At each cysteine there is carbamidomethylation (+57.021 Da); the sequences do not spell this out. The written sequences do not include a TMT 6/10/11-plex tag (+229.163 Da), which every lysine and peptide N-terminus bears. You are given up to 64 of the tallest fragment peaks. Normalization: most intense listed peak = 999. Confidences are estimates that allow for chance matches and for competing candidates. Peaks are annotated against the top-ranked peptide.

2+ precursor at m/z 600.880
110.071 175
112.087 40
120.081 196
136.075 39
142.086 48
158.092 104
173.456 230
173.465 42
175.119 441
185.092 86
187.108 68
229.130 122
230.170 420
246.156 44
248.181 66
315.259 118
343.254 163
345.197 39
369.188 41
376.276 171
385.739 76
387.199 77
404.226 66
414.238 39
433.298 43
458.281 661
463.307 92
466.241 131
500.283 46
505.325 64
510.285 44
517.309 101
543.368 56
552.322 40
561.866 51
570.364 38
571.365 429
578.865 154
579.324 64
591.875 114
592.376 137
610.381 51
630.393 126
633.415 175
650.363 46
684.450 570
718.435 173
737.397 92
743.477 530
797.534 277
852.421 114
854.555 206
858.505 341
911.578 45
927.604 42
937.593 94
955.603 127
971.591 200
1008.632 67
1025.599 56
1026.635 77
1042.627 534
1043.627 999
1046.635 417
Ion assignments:
- y1+ +R, 175.12
- y2+ +A, 246.16
- y4+ +GT, 404.23
- y5+ +L, 517.31
- y6+ +L, 630.39
- y7+ +I, 743.48
- y8+ +D, 858.51
- b1+ +L, 343.25
- b2+ +D, 458.28
- b3+ +I, 571.37
- b4+ +L, 684.45
- b5+ +L, 797.53
- b6+ +G, 854.56
- b7+ +T, 955.60
- b8+ +A, 1026.64
- y1-NH3+, 158.09
- y2-NH3+, 229.13
- y4-NH3+, 387.20
- y5-NH3+, 500.28
- b7-H2O+, 937.59
- b8-H2O+, 1008.63
- a1+, 315.26
- a3+, 543.37
- a7+, 927.60
- precursor-H2O++, 591.88
- imm R-NH3, 112.09
- tag ion, 230.17
- precursor-H2O++ 13C, 592.38
Leading candidate: LDILLGTAR
ID confidence: 0.99
PTMs: only the fixed ones
Molecular formula: C51[13C]4H98N13[15N]O15
Matched intensity: 53%
Bonds covered: 8 of 8
From protein: Interleukin-1 receptor-associated kinase 1 (IRAK1, P51617)
Residues: 316-324
Protein's organism: Homo sapiens

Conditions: The sample was taken from Homo sapiens. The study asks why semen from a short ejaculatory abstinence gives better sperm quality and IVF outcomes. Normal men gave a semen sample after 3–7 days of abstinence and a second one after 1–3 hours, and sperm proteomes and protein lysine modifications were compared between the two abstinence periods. Sample conditions: material: sperm from semen; clinical group: normal. The proteins underwent trypsin digestion. Instrument and fragmentation method: Orbitrap Fusion, HCD.